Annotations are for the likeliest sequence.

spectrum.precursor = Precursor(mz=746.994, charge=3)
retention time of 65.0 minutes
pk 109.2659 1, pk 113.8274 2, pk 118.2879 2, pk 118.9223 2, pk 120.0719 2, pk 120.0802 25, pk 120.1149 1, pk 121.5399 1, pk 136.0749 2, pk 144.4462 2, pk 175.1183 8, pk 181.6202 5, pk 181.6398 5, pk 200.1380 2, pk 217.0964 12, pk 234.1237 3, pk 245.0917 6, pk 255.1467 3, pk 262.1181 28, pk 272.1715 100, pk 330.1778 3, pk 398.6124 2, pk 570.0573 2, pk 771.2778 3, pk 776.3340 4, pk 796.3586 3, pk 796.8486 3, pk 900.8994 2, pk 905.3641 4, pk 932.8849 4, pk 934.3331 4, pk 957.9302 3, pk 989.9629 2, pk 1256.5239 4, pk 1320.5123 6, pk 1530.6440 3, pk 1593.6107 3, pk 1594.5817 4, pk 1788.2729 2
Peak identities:
120.0802,imm. F
136.0749,imm. Y
175.1183,y1+
234.1237,a2+
245.0917,b2-NH3+
255.1467,y2-NH3+
262.1181,b2+
272.1715,y2+
776.3340,y7+
796.3586,y14++
905.3641,y8+
932.8849,y17++
1256.5239,y11-CH4SO+
1320.5123,y11+
Interpretation: FNIDSAGTIDYHEGNM[+15.9949]ADPR
Certainty: 0.90
PTMs: oxidation on M16
Formula: C94H139N27O35S
Explained intensity: 72%
Order not shown by the fragments: F1-N2, D4-A6, G7-I9, D10-H12, G14-D18

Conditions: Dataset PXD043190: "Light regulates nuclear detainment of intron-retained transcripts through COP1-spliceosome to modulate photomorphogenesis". Biological source: Arabidopsis thaliana. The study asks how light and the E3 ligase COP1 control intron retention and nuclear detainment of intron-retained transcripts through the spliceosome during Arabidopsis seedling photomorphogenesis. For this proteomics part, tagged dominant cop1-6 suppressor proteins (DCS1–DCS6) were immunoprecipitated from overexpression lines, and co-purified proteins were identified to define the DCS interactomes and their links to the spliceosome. Sample details: genotype: DCS2 overexpression (YFP tag); treatment: immunoprecipitation bait DCS2 (YFP tag). Digestion protease: trypsin. Acquisition: HCD on Orbitrap Fusion.